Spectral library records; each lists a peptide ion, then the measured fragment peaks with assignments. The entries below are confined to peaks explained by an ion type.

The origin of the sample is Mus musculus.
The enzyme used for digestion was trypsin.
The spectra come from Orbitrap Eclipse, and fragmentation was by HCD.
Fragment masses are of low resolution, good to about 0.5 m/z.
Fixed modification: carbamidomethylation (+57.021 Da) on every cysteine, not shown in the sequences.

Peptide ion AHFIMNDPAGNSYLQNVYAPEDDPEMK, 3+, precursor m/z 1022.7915
209.1	26	b2+
278.2	18	y2+
356.2	51	b3+
357.3	9	b3+ isotope
504.2	94	y4+
505.2	19	y4+ isotope
600.2	13	b5+
628.4	15	b12++
734.2	9	y6+
829.3	23	b7+
878.5	16	b16-H2O++
960.5	100	y8+
961.5	57	y8+ isotope
997.5	11	b9+
1031.5	46	y9+
1032.4	32	y9+ isotope
Conf.: 99%